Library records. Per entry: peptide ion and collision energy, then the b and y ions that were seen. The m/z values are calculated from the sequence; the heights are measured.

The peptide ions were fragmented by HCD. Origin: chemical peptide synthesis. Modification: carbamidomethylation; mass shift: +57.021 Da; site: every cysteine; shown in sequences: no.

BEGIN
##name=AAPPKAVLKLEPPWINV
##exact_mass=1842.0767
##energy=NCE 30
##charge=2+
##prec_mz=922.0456
# m/z|Relative intensity|annotation
118.086|0.01|y1
143.081|0.02|b2
232.129|0.11|y2
240.134|0.05|b3
345.213|0.06|y3
536.319|0.07|b6
628.345|0.06|y5
635.388|0.10|b7
656.903|0.02|b13^2
725.398|0.98|y6
748.472|0.09|b8
749.943|0.09|b14^2
806.485|0.17|b15^2
851.009|1.00|y15^2
854.441|0.03|y7
863.506|0.07|b16^2
876.567|0.03|b9
989.651|0.06|b10
1095.620|0.04|y9
1118.693|0.31|b11
1208.704|0.05|y10
1215.746|0.03|b12
1307.772|0.05|y11
1378.809|0.04|y12
1498.878|0.02|b14
1603.957|0.04|y14
END

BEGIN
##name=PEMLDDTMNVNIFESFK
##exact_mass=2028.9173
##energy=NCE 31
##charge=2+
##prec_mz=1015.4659
# m/z|Relative intensity|annotation
147.113|0.15|y1
227.103|1.00|b2
294.181|0.10|y2
358.143|0.64|b3
381.213|0.33|y3
471.227|0.12|b4
510.256|0.16|y4
586.254|0.24|b5
657.324|0.46|y5
701.281|0.16|b6
884.451|0.49|y7
983.520|0.26|y8
1097.563|0.22|y9
1228.603|0.35|y10
1329.651|0.36|y11
1444.678|0.17|y12
1559.705|0.40|y13
1672.789|0.13|y14
END

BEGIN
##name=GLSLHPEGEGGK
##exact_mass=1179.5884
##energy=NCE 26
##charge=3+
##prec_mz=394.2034
# m/z|Relative intensity|annotation
147.113|0.05|y1
171.113|0.13|b2
204.134|0.02|y2
258.145|0.01|b3
261.156|0.06|y3
337.161|0.12|y7^2
390.198|0.01|y4
405.691|0.52|y8^2
447.220|0.06|y5
462.233|0.04|y9^2
505.749|1.00|y10^2
508.288|0.02|b5
562.291|0.01|y11^2
576.262|0.03|y6
673.315|0.65|y7
810.374|0.05|y8
END

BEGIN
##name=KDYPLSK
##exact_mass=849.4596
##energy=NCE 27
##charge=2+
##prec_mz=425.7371
# m/z|Relative intensity|annotation
147.113|0.32|y1
234.145|0.46|y2
244.129|0.08|b2
347.229|0.03|y3
407.193|0.15|b3
444.282|0.45|y4
504.245|0.03|b4
607.345|0.46|y5
617.329|0.12|b5
704.361|0.15|b6
722.372|1.00|y6
END